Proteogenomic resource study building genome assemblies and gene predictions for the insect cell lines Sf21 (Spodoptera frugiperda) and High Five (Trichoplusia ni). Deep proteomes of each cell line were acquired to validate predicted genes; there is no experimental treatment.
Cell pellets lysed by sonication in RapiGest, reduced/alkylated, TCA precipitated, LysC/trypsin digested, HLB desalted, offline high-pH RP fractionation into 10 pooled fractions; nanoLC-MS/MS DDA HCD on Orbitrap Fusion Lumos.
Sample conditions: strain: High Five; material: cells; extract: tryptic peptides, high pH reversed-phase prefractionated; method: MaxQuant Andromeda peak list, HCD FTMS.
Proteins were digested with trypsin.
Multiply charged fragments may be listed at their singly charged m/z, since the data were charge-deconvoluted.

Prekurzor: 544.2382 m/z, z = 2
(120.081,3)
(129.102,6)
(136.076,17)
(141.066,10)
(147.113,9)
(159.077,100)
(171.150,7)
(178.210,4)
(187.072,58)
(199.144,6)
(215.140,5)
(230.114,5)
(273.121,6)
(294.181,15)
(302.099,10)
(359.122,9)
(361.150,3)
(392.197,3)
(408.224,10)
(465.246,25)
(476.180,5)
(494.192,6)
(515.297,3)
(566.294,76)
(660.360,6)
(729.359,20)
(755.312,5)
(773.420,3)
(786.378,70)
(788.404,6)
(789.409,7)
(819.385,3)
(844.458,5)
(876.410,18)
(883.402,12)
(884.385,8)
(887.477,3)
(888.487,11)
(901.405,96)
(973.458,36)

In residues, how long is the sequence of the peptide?
The peptide has 10 residues.

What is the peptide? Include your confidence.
{"DADGYTGNFK": "almost certain, 99%"}

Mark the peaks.
159.077 = a2; 901.405 = y8; 566.294 = y5; 786.378 = y7; 187.072 = b2; 465.246 = y4; 729.359 = y6; 136.076 = Y immonium; 294.181 = y2; 883.402 = y8-H2O; 302.099 = b3; 408.224 = y3; 147.113 = y1; 359.122 = b4; 884.385 = y8-NH3; 129.102 = y1-H2O; 273.121 = int(TGN); 120.081 = F immonium

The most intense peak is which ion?
m/z 159.077 is due to a2, that is, the first 2 residues (DA), charge 1+, minus CO.

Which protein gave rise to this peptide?
Uncharacterized protein LOC113505498 (LOC113505498, A0A7E5WU17, Trichoplusia ni), residues 580 to 589.

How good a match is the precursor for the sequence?
By calculation the m/z is 544.2382, which means an error of 0.0 ppm.